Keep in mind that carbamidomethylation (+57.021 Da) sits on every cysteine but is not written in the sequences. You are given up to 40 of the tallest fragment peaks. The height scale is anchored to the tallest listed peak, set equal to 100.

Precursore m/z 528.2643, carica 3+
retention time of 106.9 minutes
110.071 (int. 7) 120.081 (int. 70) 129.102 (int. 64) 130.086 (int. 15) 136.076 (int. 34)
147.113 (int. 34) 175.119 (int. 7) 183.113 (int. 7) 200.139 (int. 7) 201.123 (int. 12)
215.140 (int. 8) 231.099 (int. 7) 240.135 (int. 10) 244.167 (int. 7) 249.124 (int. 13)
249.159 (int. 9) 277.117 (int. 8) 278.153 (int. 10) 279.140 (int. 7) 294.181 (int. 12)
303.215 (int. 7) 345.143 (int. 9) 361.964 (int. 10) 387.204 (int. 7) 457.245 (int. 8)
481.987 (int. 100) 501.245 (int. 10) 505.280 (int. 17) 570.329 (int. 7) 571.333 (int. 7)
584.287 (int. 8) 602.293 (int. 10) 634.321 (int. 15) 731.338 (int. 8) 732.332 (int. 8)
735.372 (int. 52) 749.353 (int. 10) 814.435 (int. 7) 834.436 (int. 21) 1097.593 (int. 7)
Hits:
  EKFNTEVTENLMK (prob. 0.99)
Modified residues: none
Monoisotopic mass: 1581.7709 Da
Precursor mass error: +0.1 ppm
Cleavages seen: 6 of 12
Organism: Staphylococcus aureus
Peaks accounted for:
120.081: immonium F
129.102: y1-H2O
130.086: y1-NH3
147.113: y1
183.113: int(VT-H2O)
201.123: int(VT)
231.099: int(TE)
240.135: b2-H2O
278.153: y2
345.143: int(NTE)
387.204: b3-H2O
501.245: b4-H2O
505.280: y4
602.293: b5-H2O
634.321: y5
731.338: b6-H2O
735.372: y6
749.353: b6
834.436: y7

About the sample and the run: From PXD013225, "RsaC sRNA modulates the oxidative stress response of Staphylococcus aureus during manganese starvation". Taxonomy: Staphylococcus aureus. The sample: material: cytoplasmic proteins; method: label-free nanoLC-MS/MS. The protein sample was treated with trypsin for digestion.